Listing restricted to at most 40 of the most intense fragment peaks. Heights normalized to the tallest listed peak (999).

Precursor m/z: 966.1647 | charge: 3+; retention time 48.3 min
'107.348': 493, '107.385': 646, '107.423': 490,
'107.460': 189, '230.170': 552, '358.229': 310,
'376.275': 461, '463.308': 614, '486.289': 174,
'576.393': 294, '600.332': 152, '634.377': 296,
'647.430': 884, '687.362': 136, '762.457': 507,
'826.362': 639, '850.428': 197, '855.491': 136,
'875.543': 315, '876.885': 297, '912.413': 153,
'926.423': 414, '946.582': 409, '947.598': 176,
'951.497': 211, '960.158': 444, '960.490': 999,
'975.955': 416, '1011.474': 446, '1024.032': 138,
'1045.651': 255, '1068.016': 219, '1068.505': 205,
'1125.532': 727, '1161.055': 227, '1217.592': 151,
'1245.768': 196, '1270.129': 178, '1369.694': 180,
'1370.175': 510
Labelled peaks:
y1 +K[+229.1629]: 376.275
y2 +S: 463.308
y3 +L: 576.393
y4 +A: 647.430
y5 +D: 762.457
y6 +L: 875.543
y7 +A: 946.582
y8 +V: 1045.651
y10 +TV: 1245.768
y18 2+: 1024.032
y22 2+: 1270.129
b1 +[+229.1629]-Q: 358.229
b2 +Q: 486.289
b3 +N: 600.332
b4 +S: 687.362
b5 +Y: 850.428
precursor-H2O 3+: 960.158
precursor-NH3 3+: 960.490
whole tag: 230.170
Potential peptides:
  [+229.1629]-QQNSYGGFSSTQDTVVALDALSK[+229.1629] + a sodium ion in place of a proton (+21.982 Da) (site open) 90%
Measured neutral mass: 2895.472 Da

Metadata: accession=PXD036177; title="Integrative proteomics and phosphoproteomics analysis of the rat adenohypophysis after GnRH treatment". Sample organism: Rattus norvegicus. Sample details: material: adenohypophysis; multiplexed conditions: negative control and GnRH (gonadorelin) treated. Enzymatic digestion was performed using trypsin. Spectra were acquired by HCD fragmentation; the instrument was Q Exactive HF.